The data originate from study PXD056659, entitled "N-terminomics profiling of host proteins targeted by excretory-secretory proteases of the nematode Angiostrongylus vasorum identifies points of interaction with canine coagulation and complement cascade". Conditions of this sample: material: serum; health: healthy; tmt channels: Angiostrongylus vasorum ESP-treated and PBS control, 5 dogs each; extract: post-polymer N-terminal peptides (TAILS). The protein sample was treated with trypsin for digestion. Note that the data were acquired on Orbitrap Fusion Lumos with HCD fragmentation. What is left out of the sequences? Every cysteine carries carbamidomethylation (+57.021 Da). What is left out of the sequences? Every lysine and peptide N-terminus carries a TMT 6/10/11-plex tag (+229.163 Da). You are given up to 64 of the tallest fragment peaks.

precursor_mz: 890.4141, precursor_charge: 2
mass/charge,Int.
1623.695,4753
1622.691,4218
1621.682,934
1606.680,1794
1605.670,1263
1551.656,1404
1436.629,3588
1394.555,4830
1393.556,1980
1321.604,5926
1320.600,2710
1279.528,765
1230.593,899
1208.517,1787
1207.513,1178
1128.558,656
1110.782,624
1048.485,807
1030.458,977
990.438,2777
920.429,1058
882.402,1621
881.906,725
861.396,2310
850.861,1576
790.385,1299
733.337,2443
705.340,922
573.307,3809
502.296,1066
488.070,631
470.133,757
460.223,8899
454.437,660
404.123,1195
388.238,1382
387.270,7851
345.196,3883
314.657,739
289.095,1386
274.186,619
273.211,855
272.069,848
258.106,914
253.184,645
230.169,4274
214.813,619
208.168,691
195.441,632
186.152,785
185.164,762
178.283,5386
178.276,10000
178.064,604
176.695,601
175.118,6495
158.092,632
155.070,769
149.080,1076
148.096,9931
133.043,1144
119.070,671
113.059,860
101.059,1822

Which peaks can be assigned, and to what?
175.118 = y1 +R, 274.186 = y2 +V, 387.270 = y3 +I, 502.296 = y4 +D, 790.385 = y6 +CQ, 1207.513 = y9 +CQE, 1320.600 = y10 +L, 345.196 = b1 +D, 460.223 = b2 +D, 573.307 = b3 +L, 733.337 = b4 +C, 861.396 = b5 +Q, 990.438 = b6 +E, 1393.556 = b9 +CQD, 158.092 = y1-NH3, 1030.458 = y8-NH3, 705.340 = a4, 881.906 = precursor-NH3 2+, 404.123 = int CQD, 133.043 = Imm-C(cam), 230.169 = whole tag

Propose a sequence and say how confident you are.
DDLCQECQDIVR (confident)